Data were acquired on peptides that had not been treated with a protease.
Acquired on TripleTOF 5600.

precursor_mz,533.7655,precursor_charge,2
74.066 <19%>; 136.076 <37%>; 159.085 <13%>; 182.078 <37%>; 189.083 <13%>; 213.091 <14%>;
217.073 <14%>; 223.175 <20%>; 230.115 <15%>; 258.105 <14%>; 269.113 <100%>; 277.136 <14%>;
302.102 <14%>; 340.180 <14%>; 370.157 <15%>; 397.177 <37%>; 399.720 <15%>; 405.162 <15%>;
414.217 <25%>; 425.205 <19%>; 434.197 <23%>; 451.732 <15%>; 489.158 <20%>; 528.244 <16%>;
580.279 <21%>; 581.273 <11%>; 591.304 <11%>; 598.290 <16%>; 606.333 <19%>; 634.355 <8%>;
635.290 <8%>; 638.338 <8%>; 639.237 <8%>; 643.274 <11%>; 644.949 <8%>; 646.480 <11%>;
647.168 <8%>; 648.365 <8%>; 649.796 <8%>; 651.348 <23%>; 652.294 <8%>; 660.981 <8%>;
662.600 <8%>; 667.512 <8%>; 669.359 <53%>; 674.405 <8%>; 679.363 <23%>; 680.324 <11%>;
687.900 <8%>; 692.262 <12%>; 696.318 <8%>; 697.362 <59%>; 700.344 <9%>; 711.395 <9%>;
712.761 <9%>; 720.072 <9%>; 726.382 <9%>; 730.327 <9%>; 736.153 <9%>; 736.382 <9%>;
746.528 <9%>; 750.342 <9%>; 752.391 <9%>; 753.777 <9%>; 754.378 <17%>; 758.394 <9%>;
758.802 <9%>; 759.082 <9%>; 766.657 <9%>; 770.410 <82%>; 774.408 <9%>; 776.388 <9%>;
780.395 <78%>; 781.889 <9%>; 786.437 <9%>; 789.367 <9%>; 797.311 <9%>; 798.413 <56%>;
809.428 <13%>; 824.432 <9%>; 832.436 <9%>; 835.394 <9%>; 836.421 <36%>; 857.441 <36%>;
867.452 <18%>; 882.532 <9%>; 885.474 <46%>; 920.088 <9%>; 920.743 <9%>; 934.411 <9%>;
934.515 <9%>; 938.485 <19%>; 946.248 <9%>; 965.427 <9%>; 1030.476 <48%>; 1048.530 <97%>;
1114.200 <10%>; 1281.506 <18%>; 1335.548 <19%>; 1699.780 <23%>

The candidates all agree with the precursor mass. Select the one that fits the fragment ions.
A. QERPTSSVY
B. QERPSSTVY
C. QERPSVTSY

Answer: C

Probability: 99%
Peak identities:
269.113	y_2
770.410	a_7
780.395	b_7-H2O
697.362	b_6
798.413	b_7
136.076	immonium Y
397.177	b_3-NH3
182.078	y_1
414.217	b_3
679.363	b_6-H2O
580.279	b_5-H2O
598.290	b_5
230.115	a_2
370.157	y_3
340.180	b_6-H2O^2
258.105	b_2
809.428	y_7
581.273	b_5-NH3
680.324	b_6-NH3